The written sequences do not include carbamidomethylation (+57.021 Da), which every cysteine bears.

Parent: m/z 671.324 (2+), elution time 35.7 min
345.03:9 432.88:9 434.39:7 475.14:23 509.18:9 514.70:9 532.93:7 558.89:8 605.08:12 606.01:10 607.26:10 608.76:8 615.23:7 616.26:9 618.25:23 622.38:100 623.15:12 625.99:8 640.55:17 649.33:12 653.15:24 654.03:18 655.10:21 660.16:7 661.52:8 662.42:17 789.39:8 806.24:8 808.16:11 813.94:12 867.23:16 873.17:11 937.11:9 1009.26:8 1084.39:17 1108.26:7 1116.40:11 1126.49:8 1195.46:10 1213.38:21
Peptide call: KEFEMSN(deam)LQSK (probable, 95%)
Formula: C57H92N14O21S
Calculated monoisotopic mass: 1340.6282 Da
Cleavages seen: 6 of 10
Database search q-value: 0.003
Observed mass: 1340.633 Da
Stretches of unproven order: F3-E4, M5-N7, L8-Q9
Labelled peaks:
  345.03 y3-NH3
  475.14 y4
  607.26 y10++
  660.16 y6-NH3
  662.42 prec-H2O++
  808.16 y7
  867.23 b7
  1084.39 y9
  1108.26 b9
  1195.46 b10
  1213.38 y10

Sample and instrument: Enzyme used for proteolysis: trypsin. Precursors were fragmented using CID. The fragment scans are low resolution (about ±0.5 m/z).